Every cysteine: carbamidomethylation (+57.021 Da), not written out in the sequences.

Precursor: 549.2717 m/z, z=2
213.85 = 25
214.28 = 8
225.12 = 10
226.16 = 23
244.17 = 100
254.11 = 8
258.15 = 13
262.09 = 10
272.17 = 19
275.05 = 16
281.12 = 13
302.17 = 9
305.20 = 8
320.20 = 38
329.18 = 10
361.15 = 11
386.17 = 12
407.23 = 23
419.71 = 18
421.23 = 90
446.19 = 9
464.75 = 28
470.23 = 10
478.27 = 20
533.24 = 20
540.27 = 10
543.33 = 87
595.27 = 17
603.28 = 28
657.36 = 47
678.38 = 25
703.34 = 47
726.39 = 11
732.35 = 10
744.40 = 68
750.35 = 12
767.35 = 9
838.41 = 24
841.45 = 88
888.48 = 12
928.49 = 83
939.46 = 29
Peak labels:
244.17 y2 +PK
407.23 y3 +Y
478.27 y4 +A
678.38 y5 +K(lac)
838.41 y6 +C
419.71 y6²⁺
939.46 y7 +T
470.23 y7²⁺
226.16 y2-H2O
540.27 p-H2O²⁺
533.24 ATCK(lac) internal
Likeliest peptide: SATCK(lac)AYPK [likely, 75%]
Neutral mass: 1096.529 Da

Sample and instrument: The sample originates from Homo sapiens. Sample conditions: strain: HepG2; material: cells; health: hepatoblastoma; genotype: SIRT1 knockout; extract: lysine lactylation peptide enrichment (pan anti-Kla). Digestion protease: trypsin. Spectra were recorded on Q Exactive HF using HCD fragmentation.